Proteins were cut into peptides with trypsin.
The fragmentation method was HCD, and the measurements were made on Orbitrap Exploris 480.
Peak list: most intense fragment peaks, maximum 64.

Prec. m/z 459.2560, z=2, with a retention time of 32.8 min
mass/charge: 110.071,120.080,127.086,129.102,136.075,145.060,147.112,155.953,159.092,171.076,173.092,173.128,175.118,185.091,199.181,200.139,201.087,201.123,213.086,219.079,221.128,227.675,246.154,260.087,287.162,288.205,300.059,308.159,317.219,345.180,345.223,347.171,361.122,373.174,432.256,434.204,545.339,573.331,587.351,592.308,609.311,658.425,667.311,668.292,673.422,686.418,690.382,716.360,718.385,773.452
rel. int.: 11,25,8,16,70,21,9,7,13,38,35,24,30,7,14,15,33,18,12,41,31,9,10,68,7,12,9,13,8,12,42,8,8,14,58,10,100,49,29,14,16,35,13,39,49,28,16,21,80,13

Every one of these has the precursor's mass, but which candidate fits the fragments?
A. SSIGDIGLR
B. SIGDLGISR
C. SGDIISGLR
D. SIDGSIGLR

Answer: C
Matched b and y ions per candidate: 5 for A, 5 for B, 10 for C and 6 for D.

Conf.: 0.99
Peaks accounted for: y5 545.339 | b3 260.087 | y4 432.256 | y3 345.223 | y6 658.425 | y1 175.118 | b2 145.060 | b4 373.174 | y7 773.452 | y2 288.205